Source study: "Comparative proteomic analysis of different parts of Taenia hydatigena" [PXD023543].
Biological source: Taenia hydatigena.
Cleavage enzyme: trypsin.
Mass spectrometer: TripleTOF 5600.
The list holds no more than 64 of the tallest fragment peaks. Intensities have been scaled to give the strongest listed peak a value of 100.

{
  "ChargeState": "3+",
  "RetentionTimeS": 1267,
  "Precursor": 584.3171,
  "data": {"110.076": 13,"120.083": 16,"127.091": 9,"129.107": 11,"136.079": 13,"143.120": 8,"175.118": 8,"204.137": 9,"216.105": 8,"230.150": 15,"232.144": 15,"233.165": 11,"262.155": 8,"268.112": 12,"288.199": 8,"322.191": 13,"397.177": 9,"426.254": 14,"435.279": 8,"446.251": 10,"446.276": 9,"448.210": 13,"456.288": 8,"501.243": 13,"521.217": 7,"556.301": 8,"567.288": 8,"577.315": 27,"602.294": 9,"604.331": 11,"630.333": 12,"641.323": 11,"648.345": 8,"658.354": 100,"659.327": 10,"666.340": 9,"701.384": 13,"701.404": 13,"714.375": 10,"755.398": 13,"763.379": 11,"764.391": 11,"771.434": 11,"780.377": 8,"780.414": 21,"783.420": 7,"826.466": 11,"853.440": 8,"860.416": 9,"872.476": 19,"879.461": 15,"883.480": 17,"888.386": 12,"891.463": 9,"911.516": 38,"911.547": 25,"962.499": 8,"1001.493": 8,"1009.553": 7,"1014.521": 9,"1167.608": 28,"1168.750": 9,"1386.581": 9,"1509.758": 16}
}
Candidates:
#1 HAILSGSNVTIPITDGR - 99%
PTMs: none | Monoisotopic mass: 1749.9373 Da | Precursor error: -4.5 ppm | Share of listed intensity explained: 31% | Bond coverage: 9 of 16 | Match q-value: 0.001 | Order not fixed by the main ion series: H1-I3, S5-N8, P12-I13, T14-D15
Explained peaks:
* 175.118 = y1+
* 232.144 = y2+
* 322.191 = b3+
* 435.279 = b4+
* 448.210 = y4+
* 641.323 = y6-NH3+
* 648.345 = b7-H2O+
* 658.354 = y6+
* 763.379 = b8-NH3+
* 771.434 = y7+
* 780.414 = b8+
* 872.476 = y8+
* 879.461 = b9+
* 962.499 = b10-H2O+